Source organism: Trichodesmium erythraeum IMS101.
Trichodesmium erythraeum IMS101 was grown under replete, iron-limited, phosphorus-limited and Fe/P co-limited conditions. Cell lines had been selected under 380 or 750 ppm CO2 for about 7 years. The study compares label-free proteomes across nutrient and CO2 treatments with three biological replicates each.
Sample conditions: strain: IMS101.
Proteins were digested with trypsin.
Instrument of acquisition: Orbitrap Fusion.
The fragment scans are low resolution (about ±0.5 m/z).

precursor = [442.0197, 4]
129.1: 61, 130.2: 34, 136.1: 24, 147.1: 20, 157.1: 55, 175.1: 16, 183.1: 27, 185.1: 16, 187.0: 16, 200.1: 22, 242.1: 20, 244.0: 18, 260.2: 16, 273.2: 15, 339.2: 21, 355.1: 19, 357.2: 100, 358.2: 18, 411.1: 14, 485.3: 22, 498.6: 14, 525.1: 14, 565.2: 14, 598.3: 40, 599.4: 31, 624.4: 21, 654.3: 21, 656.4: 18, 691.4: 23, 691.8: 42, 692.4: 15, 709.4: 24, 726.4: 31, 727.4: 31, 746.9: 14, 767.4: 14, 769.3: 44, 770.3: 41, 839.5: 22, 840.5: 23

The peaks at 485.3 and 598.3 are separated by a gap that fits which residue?
The distance between the peaks is 113.0, which fits the residue mass of leucine or isoleucine (L/I), 113.1.

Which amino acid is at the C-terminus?
Lysine, K.

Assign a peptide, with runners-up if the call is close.
LAAQGELDKIQLKPLK, probability 99%

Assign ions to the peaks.
147.1 y1, 260.2 y2, 357.2 y3, 485.3 y4, 598.3 y5, 726.4 y6, 839.5 y7, 691.8 y12^2, 185.1 b2, 129.1 y1-18, 242.1 y2-18, 339.2 y3-18, 709.4 y6-17, 157.1 a2, 358.2 y3 isotope

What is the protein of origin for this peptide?
Glycine--tRNA ligase beta subunit (glyS, Q10WA6), residues 609 to 624.

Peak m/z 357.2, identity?
The peak at m/z 357.2 comes from y3, that is, the last 3 residues (PLK), charge 1+.

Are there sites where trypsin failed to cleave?
1 missed, following K9.